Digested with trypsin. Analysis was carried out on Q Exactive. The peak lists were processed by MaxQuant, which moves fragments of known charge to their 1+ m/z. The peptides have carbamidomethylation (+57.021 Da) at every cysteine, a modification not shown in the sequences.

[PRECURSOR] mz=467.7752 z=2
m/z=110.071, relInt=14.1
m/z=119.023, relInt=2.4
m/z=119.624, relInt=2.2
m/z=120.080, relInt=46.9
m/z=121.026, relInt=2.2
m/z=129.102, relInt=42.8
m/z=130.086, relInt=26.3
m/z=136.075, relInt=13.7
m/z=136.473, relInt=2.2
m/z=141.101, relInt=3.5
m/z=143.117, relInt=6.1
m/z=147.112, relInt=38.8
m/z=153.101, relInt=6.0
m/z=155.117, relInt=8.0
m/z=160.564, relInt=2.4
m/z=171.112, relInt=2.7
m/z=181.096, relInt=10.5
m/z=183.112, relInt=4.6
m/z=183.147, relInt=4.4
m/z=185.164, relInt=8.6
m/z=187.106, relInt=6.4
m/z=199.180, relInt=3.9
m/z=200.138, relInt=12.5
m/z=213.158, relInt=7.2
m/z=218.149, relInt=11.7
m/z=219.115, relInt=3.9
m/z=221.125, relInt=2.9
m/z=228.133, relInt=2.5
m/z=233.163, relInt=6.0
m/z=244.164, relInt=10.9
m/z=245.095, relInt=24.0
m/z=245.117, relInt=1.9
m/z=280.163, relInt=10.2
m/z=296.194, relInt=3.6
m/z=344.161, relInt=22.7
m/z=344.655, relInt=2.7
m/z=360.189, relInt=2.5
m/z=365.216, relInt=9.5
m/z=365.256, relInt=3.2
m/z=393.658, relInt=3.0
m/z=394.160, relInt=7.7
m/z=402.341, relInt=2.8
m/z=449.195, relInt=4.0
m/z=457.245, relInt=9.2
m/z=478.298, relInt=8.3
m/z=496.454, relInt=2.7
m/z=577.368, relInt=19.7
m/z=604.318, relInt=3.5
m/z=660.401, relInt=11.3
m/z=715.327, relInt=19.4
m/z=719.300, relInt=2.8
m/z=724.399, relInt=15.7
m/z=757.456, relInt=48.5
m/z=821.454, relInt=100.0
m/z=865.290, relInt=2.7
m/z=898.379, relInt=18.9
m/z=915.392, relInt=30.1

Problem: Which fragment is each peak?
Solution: y1 147.112, y2 218.149, y3 365.216, y4 478.298, y5 577.368, y6 724.399, y7 821.454, b4 457.245, y1-H2O 129.102, y1-NH3 130.086, y2-H2O 200.138, y6-CH4SO 660.401, y7-CH4SO 757.456, a2 183.147, int(VI-CO) 185.164, int(VI) 213.158, int(PM(ox)) 245.095, int(PM(ox)V) 344.161, imm(F) 120.080

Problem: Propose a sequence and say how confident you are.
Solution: IPM(ox)VIFAK
Confidence: 0.99